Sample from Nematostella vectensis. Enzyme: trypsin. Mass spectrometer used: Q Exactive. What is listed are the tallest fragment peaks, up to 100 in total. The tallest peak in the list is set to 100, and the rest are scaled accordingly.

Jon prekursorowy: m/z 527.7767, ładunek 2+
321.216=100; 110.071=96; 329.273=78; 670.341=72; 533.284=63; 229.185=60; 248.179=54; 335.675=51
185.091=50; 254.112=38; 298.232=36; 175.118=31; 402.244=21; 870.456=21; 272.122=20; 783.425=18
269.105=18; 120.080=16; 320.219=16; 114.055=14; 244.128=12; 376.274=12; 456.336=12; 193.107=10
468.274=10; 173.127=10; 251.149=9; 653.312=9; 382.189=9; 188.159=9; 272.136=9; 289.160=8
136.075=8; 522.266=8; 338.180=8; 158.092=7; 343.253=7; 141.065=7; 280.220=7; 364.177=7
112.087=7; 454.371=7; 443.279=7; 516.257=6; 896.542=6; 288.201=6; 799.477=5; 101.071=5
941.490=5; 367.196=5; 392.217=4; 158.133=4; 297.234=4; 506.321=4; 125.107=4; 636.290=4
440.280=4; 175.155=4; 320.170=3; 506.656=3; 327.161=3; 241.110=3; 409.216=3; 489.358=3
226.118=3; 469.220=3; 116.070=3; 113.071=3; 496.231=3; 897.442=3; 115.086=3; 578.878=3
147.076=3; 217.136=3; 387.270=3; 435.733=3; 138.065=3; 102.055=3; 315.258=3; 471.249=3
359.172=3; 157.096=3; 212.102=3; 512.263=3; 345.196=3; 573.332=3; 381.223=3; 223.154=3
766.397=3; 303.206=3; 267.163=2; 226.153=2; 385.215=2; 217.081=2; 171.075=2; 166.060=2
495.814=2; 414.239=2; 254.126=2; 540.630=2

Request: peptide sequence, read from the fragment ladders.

The precursor appears at m/z 527.7767 with charge 2+; its neutral mass is 1053.539 Da.

y ions in order from the C-terminus, measured from water plus a proton (19.018):
y1 175.118: +156.100 = R
y2 289.160: +114.042 = N
y3 402.244: +113.084 = L/I
y4 533.284: +131.040 = M
y5 670.341: +137.057 = H
y6 783.425: +113.084 = L/I
y7 870.456: +87.031 = S
y8 941.490: +71.034 = A
What is left from the last y ion to MH+: 113.06 = A with the terminal +42.01

Take a proton (1.007) as the start and read the b series from the N-terminus:
b1 114.055: +113.048 = A with the terminal +42.01
b2 185.091: +71.036 = A
b3 272.122: +87.031 = S
b5 522.266: +250.144 = perhaps H + L/I (order unknown)
b6 653.312: +131.046 = M
(MH+ - H2O) less the final b ion: 383.22 = a gap (residues unknown)

The match is the peptide [Acetyl]-AASLHMLNR. Its calculated mass is 1053.539 Da. The masses do not tell L from I, so that choice is not read from the ladders.

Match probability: 99%
Interpreted peaks: 110.07 immonium H | 670.34 y5 | 533.28 y4 | 335.68 y5^2+ | 185.09 b2 | 254.11 b3-H2O | 175.12 y1 | 402.24 y3 | 870.46 y7 | 272.12 b3 | 783.43 y6 | 269.11 int. HM | 114.06 b1 | 244.13 a3 | 251.15 int. LH | 653.31 b6 | 382.19 int. LHM | 272.14 y2-NH3 | 289.16 y2 | 522.27 b5 | 338.18 int. SLH | 158.09 y1-NH3 | 112.09 immonium R-NH3 | 516.26 y4-NH3 | 941.49 y8 | 367.20 b4-H2O | 392.22 y6^2+ | 320.17 int. SLH-H2O | 241.11 int. HM-CO | 409.22 int. ASLH | 469.22 int. SLHM | 496.23 int. HMLN | 435.73 y7^2+ | 471.25 y8^2+ | 359.17 int. MLN | 157.10 a2 | 223.15 int. LH-CO | 385.22 y3-NH3